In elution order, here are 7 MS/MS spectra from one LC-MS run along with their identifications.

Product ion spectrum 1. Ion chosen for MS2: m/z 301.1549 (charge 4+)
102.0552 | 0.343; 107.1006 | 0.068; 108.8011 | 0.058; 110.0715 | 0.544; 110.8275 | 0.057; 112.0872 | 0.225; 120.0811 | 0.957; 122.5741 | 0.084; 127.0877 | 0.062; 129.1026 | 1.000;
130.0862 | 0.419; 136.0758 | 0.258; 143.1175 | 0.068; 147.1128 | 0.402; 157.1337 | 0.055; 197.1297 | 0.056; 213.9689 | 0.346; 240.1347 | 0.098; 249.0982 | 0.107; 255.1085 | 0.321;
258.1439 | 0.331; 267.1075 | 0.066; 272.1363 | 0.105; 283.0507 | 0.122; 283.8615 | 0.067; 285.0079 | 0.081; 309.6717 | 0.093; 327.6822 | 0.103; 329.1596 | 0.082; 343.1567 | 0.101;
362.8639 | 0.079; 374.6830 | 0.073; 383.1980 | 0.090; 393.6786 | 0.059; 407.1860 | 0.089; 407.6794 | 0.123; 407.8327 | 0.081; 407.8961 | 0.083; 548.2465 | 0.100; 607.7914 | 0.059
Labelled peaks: 147.1128 (y1 +K); 327.6822 (y5 2+); 362.8639 (y8 3+ +RFE); 272.1363 (b2 +DR); 548.2465 (b4 +FE); 343.1567 (b5 2+ +H); 407.6794 (b6 2+ +E); 129.1026 (y1-H2O); 130.0862 (y1-NH3); 258.1439 (y2-NH3); 383.1980 (y6-H2O 2+); 255.1085 (b2-NH3); 249.0982 (int. EH-H2O); 267.1075 (int. EH); 102.0552 (imm E); 110.0715 (imm H); 112.0872 (imm R-NH3); 120.0811 (imm F)
Proposed peptide: DRFEHELQK
Chance of being right: 0.99
Mods: none
Monoisotopic mass: 1200.5887 Da
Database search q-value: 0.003

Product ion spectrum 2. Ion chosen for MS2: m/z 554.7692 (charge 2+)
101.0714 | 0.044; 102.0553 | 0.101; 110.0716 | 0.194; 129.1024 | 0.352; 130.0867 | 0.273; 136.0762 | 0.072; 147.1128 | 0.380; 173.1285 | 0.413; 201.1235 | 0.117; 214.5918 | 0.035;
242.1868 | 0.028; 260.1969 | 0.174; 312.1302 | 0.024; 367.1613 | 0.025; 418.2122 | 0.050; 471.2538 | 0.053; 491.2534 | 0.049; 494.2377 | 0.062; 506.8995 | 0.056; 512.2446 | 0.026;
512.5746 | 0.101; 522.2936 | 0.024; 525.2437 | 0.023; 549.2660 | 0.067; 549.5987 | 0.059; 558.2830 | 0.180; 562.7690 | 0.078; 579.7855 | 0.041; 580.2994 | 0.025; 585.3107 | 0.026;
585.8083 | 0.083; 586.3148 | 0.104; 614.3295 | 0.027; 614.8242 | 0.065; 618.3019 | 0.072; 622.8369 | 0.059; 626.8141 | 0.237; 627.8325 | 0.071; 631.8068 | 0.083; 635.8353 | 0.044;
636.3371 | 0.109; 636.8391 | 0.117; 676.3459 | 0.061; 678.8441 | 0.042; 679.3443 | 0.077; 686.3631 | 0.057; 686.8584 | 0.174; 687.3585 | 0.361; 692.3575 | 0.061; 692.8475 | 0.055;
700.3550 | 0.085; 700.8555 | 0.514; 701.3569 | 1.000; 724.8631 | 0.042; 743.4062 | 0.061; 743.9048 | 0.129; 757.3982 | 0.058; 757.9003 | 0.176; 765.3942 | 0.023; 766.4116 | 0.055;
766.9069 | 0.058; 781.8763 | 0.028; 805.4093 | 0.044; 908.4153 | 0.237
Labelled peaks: 147.1128 (y1 +K); 491.2534 (y4 +NET); 805.4093 (y7 +SNI); 908.4153 (y8 +C); 201.1235 (b2 +TV); 618.3019 (b6); 129.1024 (y1-H2O); 130.0867 (y1-NH3); 586.3148 (y5-H2O); 700.3550 (y6-H2O); 701.3569 (y6-NH3); 173.1285 (a2); 102.0553 (imm E)
Proposed peptide: TVCSNINETK
Chance of being right: 0.90
Mods: none
Monoisotopic mass: 1107.5230 Da
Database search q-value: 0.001

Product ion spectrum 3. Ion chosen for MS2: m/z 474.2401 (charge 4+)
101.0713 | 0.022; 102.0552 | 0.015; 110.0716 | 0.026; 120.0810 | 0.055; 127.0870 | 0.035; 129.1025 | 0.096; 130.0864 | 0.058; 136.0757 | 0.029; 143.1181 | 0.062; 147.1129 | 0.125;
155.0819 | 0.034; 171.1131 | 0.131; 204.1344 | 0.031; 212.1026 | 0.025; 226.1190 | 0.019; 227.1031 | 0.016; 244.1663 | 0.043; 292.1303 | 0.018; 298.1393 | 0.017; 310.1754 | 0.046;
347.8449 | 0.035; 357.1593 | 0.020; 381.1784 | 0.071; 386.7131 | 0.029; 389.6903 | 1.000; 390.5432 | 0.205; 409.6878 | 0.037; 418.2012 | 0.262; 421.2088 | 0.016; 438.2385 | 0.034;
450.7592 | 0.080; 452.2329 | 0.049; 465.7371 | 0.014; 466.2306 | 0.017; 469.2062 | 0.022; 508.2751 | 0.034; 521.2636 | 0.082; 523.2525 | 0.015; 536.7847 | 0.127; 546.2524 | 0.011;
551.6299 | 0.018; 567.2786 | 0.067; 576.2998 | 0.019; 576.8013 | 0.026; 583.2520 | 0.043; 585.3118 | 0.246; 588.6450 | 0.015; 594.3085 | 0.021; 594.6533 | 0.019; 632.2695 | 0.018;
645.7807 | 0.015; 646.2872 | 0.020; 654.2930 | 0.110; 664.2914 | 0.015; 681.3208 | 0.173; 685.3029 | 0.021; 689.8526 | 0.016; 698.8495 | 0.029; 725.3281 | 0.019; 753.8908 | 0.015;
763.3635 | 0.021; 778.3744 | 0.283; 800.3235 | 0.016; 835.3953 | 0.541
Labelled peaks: 147.1129 (y1 +K); 450.7592 (y9 2+); 508.2751 (y10 2+ +D); 536.7847 (y11 2+ +G); 585.3118 (y12 2+ +P); 390.5432 (y12 3+); 357.1593 (b4); 583.2520 (b6 +PE); 654.2930 (b7 +A); 725.3281 (b8 +A); 129.1025 (y1-H2O); 130.0864 (y1-NH3); 576.2998 (y12-H2O 2+); 576.8013 (y12-NH3 2+); 226.1190 (int. PGA); 298.1393 (int. APE); 466.2306 (int. PEAAP); 523.2525 (int. PGAPEA); 101.0713 (imm Q); 102.0552 (imm E)
Proposed peptide: MPGAPEAAPGDGAGAGRQRK
Chance of being right: 0.90
Mods: none
Monoisotopic mass: 1892.9275 Da
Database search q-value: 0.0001

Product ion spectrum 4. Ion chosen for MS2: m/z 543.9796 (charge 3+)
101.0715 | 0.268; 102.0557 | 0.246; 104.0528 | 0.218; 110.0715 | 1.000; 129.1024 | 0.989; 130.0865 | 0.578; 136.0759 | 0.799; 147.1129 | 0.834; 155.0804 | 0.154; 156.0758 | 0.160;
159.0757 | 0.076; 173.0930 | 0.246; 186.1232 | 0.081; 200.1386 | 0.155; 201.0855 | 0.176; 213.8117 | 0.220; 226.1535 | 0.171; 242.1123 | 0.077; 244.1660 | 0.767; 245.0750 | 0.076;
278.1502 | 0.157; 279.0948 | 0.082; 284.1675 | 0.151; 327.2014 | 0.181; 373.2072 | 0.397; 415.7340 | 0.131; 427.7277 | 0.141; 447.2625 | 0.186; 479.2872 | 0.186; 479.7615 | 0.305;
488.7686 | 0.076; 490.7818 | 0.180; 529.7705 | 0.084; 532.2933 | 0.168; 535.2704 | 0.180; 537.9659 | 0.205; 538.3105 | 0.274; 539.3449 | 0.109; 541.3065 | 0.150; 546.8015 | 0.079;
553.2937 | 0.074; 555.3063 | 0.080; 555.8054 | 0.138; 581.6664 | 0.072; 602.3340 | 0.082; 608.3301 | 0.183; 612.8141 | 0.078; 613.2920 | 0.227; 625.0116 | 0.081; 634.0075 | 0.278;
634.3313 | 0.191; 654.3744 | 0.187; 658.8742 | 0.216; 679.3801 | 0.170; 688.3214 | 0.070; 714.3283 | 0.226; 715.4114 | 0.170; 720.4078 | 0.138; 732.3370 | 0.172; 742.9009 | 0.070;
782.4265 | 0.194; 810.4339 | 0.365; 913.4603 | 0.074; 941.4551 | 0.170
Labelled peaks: 147.1129 (y1 +K); 284.1675 (y2 +H); 541.3065 (y5 +SGL); 602.3340 (y10 2+); 658.8742 (y11 2+ +I); 715.4114 (y12 2+ +L); 201.0855 (b2 +EA); 720.4078 (b6); 488.7686 (b8 2+ +QQ); 129.1024 (y1-H2O); 130.0865 (y1-NH3); 415.7340 (b7-H2O 2+); 479.7615 (b8-H2O 2+); 608.3301 (b11-H2O 2+); 102.0557 (a1); 173.0930 (a2); 537.9659 (prec-H2O 3+); 101.0715 (imm Q); 110.0715 (imm H)
Proposed peptide: EALIRHQQLSGLHK
Chance of being right: 0.99
Mods: none
Monoisotopic mass: 1628.9111 Da
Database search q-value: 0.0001

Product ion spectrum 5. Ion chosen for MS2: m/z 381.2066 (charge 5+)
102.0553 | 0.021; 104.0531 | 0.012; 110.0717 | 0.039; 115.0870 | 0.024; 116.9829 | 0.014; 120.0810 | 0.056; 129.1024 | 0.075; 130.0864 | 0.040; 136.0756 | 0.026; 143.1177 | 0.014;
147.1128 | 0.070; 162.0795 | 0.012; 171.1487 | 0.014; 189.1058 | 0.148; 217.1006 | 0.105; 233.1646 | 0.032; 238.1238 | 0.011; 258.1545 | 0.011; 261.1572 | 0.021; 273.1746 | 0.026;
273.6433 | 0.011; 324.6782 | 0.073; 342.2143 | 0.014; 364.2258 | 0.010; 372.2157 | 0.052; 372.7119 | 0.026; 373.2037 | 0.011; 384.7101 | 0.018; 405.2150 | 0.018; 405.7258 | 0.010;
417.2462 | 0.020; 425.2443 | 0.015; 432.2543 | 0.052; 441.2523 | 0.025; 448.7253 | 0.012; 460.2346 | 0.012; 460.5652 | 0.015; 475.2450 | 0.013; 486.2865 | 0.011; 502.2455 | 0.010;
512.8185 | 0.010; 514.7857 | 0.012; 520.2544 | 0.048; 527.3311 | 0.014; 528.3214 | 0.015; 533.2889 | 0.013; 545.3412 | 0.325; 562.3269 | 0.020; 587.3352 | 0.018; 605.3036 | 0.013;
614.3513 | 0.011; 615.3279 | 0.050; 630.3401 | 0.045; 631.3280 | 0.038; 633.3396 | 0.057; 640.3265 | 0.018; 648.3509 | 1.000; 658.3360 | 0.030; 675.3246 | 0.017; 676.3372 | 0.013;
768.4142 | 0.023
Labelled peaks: 147.1128 (y1 +K); 261.1572 (y2 +N); 405.7258 (y7 2+); 258.1545 (b2 +TR); 129.1024 (y1-H2O); 130.0864 (y1-NH3); 102.0553 (imm E); 104.0531 (imm M); 110.0717 (imm H); 120.0810 (imm F)
Proposed peptide: TRFMGKGVSQAVEHINK
Chance of being right: 0.90
Mods: none
Monoisotopic mass: 1900.9942 Da
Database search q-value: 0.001

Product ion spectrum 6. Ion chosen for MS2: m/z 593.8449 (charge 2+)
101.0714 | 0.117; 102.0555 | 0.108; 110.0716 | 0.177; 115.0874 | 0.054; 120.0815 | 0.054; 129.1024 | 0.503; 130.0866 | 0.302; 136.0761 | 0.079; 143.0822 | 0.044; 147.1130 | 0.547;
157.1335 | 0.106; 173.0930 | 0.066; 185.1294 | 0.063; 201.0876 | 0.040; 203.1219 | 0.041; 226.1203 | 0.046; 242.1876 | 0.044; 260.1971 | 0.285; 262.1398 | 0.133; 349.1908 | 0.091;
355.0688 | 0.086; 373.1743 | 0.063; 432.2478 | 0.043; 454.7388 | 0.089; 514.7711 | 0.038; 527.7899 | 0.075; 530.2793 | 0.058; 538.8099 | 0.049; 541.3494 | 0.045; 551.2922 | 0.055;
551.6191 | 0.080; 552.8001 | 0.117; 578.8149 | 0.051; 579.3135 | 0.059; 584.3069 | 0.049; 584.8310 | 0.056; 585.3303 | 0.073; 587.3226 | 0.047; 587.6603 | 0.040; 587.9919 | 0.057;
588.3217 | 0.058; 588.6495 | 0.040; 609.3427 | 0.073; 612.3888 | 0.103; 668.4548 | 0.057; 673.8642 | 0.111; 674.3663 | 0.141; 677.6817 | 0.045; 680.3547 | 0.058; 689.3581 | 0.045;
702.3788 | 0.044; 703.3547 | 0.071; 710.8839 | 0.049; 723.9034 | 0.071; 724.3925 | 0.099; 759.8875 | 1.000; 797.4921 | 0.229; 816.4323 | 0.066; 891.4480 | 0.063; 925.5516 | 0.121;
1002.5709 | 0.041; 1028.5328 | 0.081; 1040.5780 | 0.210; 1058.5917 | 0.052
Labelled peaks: 147.1130 (y1 +K); 262.1398 (y2 +D); 1002.5709 (y8); 185.1294 (b2 +AL); 668.4548 (b6); 797.4921 (b7 +E); 925.5516 (b8 +Q); 1040.5780 (b9 +D); 129.1024 (y1-H2O); 130.0866 (y1-NH3); 373.1743 (y3-NH3); 157.1335 (a2); 584.8310 (prec-H2O 2+); 585.3303 (prec-NH3 2+); 101.0714 (imm Q); 102.0555 (imm E)
Proposed peptide: ALIRTLEQDK
Chance of being right: 0.99
Mods: none
Monoisotopic mass: 1185.6717 Da
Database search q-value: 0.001

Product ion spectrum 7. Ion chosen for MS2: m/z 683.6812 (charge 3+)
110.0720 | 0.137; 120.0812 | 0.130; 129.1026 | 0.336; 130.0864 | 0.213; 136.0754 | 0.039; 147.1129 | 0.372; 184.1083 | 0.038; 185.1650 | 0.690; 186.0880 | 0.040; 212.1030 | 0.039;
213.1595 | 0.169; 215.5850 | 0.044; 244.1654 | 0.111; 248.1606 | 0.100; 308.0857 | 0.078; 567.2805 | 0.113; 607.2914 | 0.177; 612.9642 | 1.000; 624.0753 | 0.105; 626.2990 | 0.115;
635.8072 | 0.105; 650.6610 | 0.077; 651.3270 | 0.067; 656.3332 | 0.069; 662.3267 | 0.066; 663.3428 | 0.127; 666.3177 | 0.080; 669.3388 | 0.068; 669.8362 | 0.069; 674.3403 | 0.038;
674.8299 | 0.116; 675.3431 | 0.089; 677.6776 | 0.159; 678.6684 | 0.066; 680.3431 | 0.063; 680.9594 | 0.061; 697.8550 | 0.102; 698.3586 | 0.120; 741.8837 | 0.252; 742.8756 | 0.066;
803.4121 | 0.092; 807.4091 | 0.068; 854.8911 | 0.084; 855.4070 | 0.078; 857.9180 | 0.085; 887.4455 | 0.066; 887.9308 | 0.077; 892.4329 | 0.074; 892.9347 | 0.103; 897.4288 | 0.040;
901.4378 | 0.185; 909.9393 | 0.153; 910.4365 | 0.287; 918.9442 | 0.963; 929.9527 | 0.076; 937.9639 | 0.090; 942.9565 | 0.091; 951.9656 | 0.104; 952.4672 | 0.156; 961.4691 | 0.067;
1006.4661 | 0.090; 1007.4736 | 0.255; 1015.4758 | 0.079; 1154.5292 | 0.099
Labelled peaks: 147.1129 (y1 +K); 248.1606 (y2 +T); 567.2805 (y5 +MTS); 697.8550 (y12 2+); 918.9442 (y16 2+); 612.9642 (y16 3+); 650.6610 (y17 3+ +I); 213.1595 (b2 +VI); 741.8837 (b13 2+); 807.4091 (b14 2+ +M); 857.9180 (b15 2+ +T); 901.4378 (b16 2+ +S); 951.9656 (b17 2+ +T); 129.1026 (y1-H2O); 130.0864 (y1-NH3); 909.9393 (y16-H2O 2+); 892.4329 (b16-H2O 2+); 892.9347 (b16-NH3 2+); 942.9565 (b17-H2O 2+); 185.1650 (a2); 677.6776 (prec-H2O 3+); 698.3586 (y12 2+ isotope); 910.4365 (y16-H2O 2+ isotope); 952.4672 (b17 2+ isotope)
Proposed peptide: VIPTEDRARTEVDMTSTK
Chance of being right: 0.90
Mods: none
Monoisotopic mass: 2048.0208 Da
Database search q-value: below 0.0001

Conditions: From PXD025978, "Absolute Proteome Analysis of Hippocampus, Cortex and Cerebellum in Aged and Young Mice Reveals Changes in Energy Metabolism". This sample is of Mus musculus origin. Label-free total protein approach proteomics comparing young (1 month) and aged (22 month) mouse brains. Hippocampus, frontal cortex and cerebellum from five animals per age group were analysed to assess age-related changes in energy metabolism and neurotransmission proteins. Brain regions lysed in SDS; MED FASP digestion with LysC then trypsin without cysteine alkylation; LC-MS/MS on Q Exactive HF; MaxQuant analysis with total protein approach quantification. The sample: strain: C57BL/10J; extract: SDS lysate, MED FASP LysC and trypsin digest. The proteins had been digested by trypsin. Spectra from Q Exactive HF, fragmentation method HCD.